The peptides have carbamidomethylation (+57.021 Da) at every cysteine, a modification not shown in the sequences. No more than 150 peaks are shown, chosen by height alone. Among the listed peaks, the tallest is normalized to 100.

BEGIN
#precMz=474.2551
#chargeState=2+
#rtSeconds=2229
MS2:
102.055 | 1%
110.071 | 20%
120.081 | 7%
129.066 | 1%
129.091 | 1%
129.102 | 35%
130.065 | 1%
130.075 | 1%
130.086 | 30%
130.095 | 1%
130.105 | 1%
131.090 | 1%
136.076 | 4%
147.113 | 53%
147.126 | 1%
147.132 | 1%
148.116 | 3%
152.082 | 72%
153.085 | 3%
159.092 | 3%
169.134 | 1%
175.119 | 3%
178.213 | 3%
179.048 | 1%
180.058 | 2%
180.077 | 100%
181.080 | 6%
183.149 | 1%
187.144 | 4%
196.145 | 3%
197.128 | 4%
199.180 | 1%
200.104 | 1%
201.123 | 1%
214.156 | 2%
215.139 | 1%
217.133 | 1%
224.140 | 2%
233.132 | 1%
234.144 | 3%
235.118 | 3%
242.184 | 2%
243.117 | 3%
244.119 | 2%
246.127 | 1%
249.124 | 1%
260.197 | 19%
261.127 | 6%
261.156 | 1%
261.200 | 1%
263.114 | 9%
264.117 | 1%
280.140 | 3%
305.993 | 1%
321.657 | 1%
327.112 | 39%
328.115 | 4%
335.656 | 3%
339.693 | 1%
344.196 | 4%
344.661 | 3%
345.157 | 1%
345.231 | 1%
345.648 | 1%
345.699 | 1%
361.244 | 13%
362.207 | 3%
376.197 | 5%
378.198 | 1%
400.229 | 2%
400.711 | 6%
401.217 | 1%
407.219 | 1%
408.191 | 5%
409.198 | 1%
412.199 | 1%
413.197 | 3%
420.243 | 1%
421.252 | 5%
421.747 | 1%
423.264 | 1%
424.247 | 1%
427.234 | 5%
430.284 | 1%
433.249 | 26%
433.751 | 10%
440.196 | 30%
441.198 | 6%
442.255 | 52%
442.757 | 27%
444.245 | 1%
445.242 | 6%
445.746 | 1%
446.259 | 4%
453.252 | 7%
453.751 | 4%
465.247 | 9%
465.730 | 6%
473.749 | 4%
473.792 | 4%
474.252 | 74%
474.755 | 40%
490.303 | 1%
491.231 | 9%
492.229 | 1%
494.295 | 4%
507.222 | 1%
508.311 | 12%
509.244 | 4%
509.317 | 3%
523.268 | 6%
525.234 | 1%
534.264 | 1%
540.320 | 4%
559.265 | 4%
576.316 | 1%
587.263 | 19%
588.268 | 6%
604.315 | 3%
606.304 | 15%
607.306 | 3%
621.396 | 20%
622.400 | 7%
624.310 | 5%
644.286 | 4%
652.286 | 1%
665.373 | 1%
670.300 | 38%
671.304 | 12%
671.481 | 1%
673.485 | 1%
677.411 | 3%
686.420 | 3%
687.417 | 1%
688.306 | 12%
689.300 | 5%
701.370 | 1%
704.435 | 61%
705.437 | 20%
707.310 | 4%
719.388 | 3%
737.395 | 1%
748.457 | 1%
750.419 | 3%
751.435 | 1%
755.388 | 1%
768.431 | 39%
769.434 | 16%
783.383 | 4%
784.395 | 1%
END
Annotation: 110.071 immonium H, 120.081 immonium F, 129.102 y1-H2O, 130.086 y1-NH3, 131.090 y1-NH3 isotope, 147.113 y1, 148.116 y1 isotope, 152.082 a1, 153.085 a1 isotope, 180.077 b1, 181.080 b1 isotope, 187.144 int(TI-CO), 197.128 int(TI-H2O), 215.139 int(TI), 233.132 int(M[Oxidation]L-CO), 242.184 y2-H2O, 249.124 int(FT), 260.197 y2, 261.127 int(M[Oxidation]L), 261.200 y2 isotope, 263.114 b2-CH4SO, 264.117 b2-CH4SO isotope, 327.112 b2, 328.115 b2 isotope, 335.656 b5-H2O++, 344.196 int(LFT-H2O), 344.661 b5++, 361.244 y3, 362.207 int(LFT), 376.197 b3-CH4SO, 412.199 a3, 440.196 b3, 441.198 b3 isotope, 442.255 p-CH4SO++, 442.757 p-CH4SO++ isotope, 465.247 p-H2O++, 474.252 p++, 474.755 p++ isotope, 490.303 y4-H2O, 508.311 y4, 509.244 int(M[Oxidation]LFT), 509.317 y4 isotope, 523.268 b4-CH4SO, 559.265 a4, 587.263 b4, 588.268 b4 isotope, 621.396 y5, 622.400 y5 isotope, 624.310 b5-CH4SO, 670.300 b5-H2O, 671.304 b5-H2O isotope, 688.306 b5, 704.435 y6-CH4SO, 705.437 y6-CH4SO isotope, 737.395 b6-CH4SO, 750.419 y6-H2O, 768.431 y6, 769.434 y6 isotope, 783.383 b6-H2O
Best match: [Acetyl]-HM[Oxidation]LFTIK
Reliability: probable, 85%
PTMs: acetylation on the N-terminus and oxidation on M2
Monoisotopic mass: 946.4946 Da
Bond coverage: 6 of 6

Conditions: Experimental condition: run type: standard; material: synthetic tryptic peptide pool. Fragmentation was carried out by HCD, with Orbitrap Fusion ETD as the instrument. No biological sample was used; the peptides were synthesised.